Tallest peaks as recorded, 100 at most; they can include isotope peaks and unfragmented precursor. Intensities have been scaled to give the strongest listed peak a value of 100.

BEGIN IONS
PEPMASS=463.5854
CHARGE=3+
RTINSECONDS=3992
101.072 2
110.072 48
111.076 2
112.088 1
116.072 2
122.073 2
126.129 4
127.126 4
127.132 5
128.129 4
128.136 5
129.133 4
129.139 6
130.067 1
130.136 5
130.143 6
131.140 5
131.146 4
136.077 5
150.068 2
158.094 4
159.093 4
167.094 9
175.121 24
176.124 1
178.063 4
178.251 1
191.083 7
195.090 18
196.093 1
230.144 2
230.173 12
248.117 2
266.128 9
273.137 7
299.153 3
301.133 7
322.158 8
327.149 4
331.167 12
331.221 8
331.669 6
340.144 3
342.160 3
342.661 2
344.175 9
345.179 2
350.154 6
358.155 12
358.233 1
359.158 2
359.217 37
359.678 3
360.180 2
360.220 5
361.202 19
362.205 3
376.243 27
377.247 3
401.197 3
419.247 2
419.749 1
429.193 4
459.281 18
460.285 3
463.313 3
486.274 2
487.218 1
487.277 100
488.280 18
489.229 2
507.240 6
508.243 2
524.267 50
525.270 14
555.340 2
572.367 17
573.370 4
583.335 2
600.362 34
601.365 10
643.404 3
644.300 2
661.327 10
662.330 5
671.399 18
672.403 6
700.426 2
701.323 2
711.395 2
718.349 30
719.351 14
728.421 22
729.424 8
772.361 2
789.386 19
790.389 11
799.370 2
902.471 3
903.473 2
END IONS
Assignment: [+229.1629]-EQLAGHYWR [99%]
Modified residues: a TMT 6/10/11-plex tag on the N-terminus; Formula: C61[13C]4H94N17[15N]O16; Precursor error: +10.4 ppm; Intensity explained: 90%; Protein match: Uncharacterized protein (Dhaf_1151, B8G0Z5); Taxon: Desulfitobacterium hafniense; Order not shown by the fragments: none
Explained peaks: 175.121 y1, 361.202 y2, 524.267 y3, 661.327 y4, 331.167 y4²⁺, 718.349 y5, 359.678 y5²⁺, 789.386 y6, 902.471 y7, 359.217 b1, 487.277 b2, 600.362 b3, 671.399 b4, 728.421 b5, 158.094 y1-NH3, 344.175 y2-NH3, 507.240 y3-NH3, 644.300 y4-NH3, 701.323 y5-NH3, 772.361 y6-NH3, 583.335 b3-NH3, 711.395 b5-NH3, 331.221 a1, 459.281 a2, 572.367 a3, 643.404 a4, 700.426 a5, 167.094 int. GH-CO, 195.090 int. GH, 266.128 int. AGH, 273.137 int. HY-CO, 301.133 int. HY, 322.158 int. YW-CO, 350.154 int. YW, 358.155 int. GHY, 429.193 int. AGHY, 101.072 Q immonium, 110.072 H immonium, 112.088 R-NH3 immonium, 136.077 Y immonium, 159.093 W immonium, 230.173 tag ion, 126.129 tag reporter, 127.126 tag reporter, 127.132 tag reporter, 128.129 tag reporter, 128.136 tag reporter, 129.133 tag reporter, 129.139 tag reporter, 130.136 tag reporter, 130.143 tag reporter, 131.140 tag reporter, 131.146 tag reporter, 111.076 H immonium+i, 176.124 y1+i, 196.093 int. GH+i, 331.669 y4²⁺+i, 345.179 y2-NH3+i, 359.158 int. GHY+i, 360.180 y5²⁺+i, 360.220 b1+i, 362.205 y2+i, 460.285 a2+i, 488.280 b2+i, 508.243 y3-NH3+i, 525.270 y3+i, 573.370 a3+i, 601.365 b3+i, 662.330 y4+i, 672.403 b4+i, 719.351 y5+i, 729.424 b5+i, 790.389 y6+i, 903.473 y7+i

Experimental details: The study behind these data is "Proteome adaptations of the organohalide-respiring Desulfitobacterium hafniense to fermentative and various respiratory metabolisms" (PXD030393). The sample is from Desulfitobacterium hafniense DCB-2. Sample details: strain: DCB-2; material: cells; extract: OFF-Gel peptide fraction; fraction: 09. Protease: trypsin. Note that the data were acquired on Orbitrap Fusion Lumos with HCD fragmentation.